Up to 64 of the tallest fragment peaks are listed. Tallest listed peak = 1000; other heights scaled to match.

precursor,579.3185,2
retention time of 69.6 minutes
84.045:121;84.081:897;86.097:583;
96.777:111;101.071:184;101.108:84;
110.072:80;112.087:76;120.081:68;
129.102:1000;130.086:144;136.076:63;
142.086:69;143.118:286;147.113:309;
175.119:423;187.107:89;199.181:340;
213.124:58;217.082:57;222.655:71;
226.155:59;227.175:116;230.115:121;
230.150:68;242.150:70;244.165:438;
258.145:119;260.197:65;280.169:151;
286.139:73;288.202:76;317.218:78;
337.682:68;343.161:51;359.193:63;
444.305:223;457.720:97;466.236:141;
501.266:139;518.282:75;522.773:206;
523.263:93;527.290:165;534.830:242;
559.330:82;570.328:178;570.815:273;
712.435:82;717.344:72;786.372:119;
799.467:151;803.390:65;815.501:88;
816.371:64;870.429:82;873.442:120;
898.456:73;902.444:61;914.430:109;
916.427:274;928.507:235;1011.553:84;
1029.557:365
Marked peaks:
86.097  imm L/I
175.119  y1
199.181  a2
444.305  y3
522.773  y8 2+
101.071  imm Q
280.169  y4 2+
466.236  y7 2+
84.045  imm E-H2O
786.372  y6-NH3
227.175  b2
914.430  y7-NH3
457.720  y7-NH3 2+
559.330  y4
870.429  b7
112.087  imm R-NH3
288.202  y2
337.682  y5 2+
First choice: LLQEDDRIR
Posterior probability: 0.99
Other possibilities: none found
Modifications: none
Theoretical neutral mass: 1156.6200 Da
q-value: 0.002
Neutral mass: 1156.622 Da

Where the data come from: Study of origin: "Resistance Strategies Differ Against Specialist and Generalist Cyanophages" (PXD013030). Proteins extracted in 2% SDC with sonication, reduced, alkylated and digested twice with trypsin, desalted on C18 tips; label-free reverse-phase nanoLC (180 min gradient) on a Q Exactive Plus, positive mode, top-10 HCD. The sample: organism: Synechococcus; treatment: cyanophage infection. The protein sample was treated with trypsin for digestion. Which fragmentation method? HCD.